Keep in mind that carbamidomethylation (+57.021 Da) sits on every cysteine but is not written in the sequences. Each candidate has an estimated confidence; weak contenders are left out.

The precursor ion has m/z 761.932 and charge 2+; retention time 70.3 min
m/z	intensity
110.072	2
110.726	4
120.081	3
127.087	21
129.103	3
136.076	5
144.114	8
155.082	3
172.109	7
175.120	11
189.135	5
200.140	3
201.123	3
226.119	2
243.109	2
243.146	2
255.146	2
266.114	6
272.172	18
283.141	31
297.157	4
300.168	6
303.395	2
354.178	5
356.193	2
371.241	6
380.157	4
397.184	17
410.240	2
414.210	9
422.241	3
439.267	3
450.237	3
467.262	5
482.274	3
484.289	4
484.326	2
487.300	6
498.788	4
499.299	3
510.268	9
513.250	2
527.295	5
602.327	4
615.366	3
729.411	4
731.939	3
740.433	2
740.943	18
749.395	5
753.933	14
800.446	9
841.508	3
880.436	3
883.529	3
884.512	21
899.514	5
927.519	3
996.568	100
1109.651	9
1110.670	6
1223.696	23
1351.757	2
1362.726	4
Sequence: K[Carbamyl]QNLPVANMIVPR
Assignment confidence: 80%
Other candidates: [Carbamyl]-KQNLPVANMIVPR - 5%
Marked peaks, taking the likeliest candidate:
144.114	a1
175.120	y1
243.109	internal-QN
255.146	y2-17
272.172	y2
283.141	b2-17
300.168	b2
356.193	internal-QNL
371.241	y3
397.184	b3-17
414.210	b3
484.326	y4
498.788	y9^2
499.299	a4
510.268	b4-17
513.250	internal-PVANM
527.295	b4
615.366	y5
729.411	y6
800.446	y7
899.514	y8
996.568	y9
1109.651	y10
1223.696	y11
1351.757	y12

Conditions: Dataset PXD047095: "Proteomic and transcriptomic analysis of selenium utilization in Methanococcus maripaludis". The sample was taken from Methanococcus maripaludis. Peptides were generated by digestion with trypsin. The instrument was Q Exactive, and the fragmentation method was HCD.